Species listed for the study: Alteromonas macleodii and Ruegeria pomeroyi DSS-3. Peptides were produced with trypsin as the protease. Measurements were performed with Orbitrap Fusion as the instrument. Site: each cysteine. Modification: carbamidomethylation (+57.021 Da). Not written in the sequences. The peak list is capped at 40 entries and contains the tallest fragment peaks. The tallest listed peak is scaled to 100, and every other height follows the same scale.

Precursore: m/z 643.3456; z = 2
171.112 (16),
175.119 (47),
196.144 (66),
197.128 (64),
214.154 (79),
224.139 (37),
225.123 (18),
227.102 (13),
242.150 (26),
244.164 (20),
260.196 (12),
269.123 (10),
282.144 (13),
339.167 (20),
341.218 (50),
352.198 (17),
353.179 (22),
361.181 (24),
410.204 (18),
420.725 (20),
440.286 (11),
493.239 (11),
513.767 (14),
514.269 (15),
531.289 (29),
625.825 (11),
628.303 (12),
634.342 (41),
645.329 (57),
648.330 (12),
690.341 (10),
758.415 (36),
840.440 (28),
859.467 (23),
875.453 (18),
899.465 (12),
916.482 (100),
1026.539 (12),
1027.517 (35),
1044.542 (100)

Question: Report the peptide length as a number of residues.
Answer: 12 residues.

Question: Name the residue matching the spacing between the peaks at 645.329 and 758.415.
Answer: A residue mass of 113.084, that of leucine or isoleucine (L/I), matches the observed gap of 113.086.

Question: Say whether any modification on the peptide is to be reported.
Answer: No reportable modification.

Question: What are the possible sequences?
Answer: QIQGTLNGLGER
Assignment confidence: very high

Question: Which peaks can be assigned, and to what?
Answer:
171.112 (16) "int GL",
175.119 (47) "y1",
196.144 (66) "unknown",
197.128 (64) "unknown",
214.154 (79) "a2",
224.139 (37) "b2-H2O",
225.123 (18) "b2-NH3",
227.102 (13) "unknown",
242.150 (26) "b2",
244.164 (20) "unknown",
260.196 (12) "unknown",
269.123 (10) "unknown",
282.144 (13) "unknown",
339.167 (20) "unknown",
341.218 (50) "unknown",
352.198 (17) "b3-H2O",
353.179 (22) "b3-NH3",
361.181 (24) "y3",
410.204 (18) "b4-NH3",
420.725 (20) "unknown",
440.286 (11) "unknown",
493.239 (11) "unknown",
513.767 (14) "y10-H2O(2+)",
514.269 (15) "y10-H2O(2+) 13C",
531.289 (29) "y5",
625.825 (11) "unknown",
628.303 (12) "y6-NH3",
634.342 (41) "precursor-H2O(2+)",
645.329 (57) "y6",
648.330 (12) "unknown",
690.341 (10) "unknown",
758.415 (36) "y7",
840.440 (28) "unknown",
859.467 (23) "y8",
875.453 (18) "unknown",
899.465 (12) "y9-NH3",
916.482 (100) "y9",
1026.539 (12) "y10-H2O",
1027.517 (35) "y10-NH3",
1044.542 (100) "y10"